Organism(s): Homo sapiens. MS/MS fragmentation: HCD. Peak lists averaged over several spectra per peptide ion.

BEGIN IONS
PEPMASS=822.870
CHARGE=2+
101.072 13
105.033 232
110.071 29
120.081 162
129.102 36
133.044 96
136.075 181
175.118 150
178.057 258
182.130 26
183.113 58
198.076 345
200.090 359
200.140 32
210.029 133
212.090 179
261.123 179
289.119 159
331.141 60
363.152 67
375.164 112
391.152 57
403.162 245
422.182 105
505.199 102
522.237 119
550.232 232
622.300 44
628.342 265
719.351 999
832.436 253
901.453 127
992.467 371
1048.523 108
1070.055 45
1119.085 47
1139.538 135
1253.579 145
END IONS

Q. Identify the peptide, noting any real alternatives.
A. {"MPYNFC[Carbamidomethyl]LPSLSC[Carbamidomethyl]R": 0.99}

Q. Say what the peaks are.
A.
120.081  imm F
133.044  imm C(cam)
136.075  imm Y
175.118  y1
261.123  internal-PY
375.164  internal-PYN
422.182  y3
522.237  internal-PYNF
622.300  y5
719.351  y6
832.436  y7
992.467  y8
1139.538  y9
1253.579  y10